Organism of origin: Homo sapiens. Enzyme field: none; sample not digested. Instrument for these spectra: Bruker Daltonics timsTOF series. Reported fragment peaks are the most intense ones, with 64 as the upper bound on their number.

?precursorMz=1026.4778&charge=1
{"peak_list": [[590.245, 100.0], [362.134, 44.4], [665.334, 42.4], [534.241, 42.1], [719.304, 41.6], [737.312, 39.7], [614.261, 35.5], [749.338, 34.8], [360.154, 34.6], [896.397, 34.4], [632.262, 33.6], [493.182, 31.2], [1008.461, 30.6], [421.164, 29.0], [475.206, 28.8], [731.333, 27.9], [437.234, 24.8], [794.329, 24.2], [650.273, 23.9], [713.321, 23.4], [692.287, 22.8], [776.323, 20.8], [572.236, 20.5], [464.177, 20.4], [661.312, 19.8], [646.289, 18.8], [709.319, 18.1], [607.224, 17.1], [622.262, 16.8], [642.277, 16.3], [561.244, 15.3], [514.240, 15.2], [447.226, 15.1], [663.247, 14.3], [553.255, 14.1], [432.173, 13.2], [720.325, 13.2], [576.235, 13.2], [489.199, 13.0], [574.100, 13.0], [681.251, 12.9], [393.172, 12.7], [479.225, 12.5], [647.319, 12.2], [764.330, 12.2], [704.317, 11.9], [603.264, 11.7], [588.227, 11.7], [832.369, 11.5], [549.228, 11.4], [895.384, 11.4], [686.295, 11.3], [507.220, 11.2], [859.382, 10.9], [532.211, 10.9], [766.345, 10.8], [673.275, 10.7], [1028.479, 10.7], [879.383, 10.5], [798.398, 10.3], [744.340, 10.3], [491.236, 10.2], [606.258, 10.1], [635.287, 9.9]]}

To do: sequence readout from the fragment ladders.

With m/z 1026.4778 and charge 1+, the precursor has a neutral mass of 1025.471 Da.

The b series is read from the N-terminus and starts from a proton (1.007):
b(n) 362.134: +361.127 = a gap, left open
b(n) 475.206: +113.072 = L/I
b(n) 590.245: +115.039 = D
b(n) 737.312: +147.067 = F
b(n) 794.329: +57.017 = G
b(n) 895.384: +101.055 = T
From: last b ion; to: whole peptide (MH+ - H2O); difference: 113.08 = L/I

Reading, N- to C-terminus: <gap 361.127>LDFGTL (unresolved stretches are given as masses). L is written for L/I.

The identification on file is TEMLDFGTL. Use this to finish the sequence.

TEM accounts for the 361.127 gap (calc. 361.131).
Whole peptide: calculated 1025.474 Da, measured 1025.471.

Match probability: 99%
Fragment assignments: 437.234 (y4), 665.334 (y6), 362.134 (b3), 475.206 (b4), 590.245 (b5), 737.312 (b6), 794.329 (b7), 895.384 (b8), 534.241 (y5-H2O), 647.319 (y6-H2O), 572.236 (b5-H2O), 719.304 (b6-H2O), 776.323 (b7-H2O), 447.226 (a4), 709.319 (a6), 766.345 (a7), 1008.461 (parent-H2O), 360.154 (int MLD), 421.164 (int DFGT), 489.199 (int EMLD), 507.220 (int MLDF)